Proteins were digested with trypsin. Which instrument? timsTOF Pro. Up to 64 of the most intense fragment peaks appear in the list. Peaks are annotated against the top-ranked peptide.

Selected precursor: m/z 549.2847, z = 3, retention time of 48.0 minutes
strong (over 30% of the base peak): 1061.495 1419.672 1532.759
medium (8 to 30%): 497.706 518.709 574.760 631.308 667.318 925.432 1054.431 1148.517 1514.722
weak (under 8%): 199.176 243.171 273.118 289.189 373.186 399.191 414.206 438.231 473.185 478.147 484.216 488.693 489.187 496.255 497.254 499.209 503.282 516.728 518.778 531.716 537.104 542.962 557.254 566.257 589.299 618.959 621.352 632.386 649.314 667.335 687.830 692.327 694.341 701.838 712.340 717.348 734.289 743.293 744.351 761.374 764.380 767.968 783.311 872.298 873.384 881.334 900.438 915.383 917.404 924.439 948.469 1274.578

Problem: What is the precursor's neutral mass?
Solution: The expression (m/z − 1.00728) × 3 evaluates to 1644.832 Da.

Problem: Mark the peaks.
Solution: 503.28: y4 | 761.37: y6 | 924.44: y7 | 1061.50: y8 | 1148.52: y9 | 574.76: y9^2 | 631.31: y10^2 | 1419.67: y12 | 1532.76: y13 | 243.17: y2-NH3 | 744.35: y6-NH3 | 566.26: y9-NH3^2 | 701.84: y12-NH3^2 | 1514.72: y13-H2O

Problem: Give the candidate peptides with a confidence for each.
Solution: IISAISHYEENELK (confidence 0.99)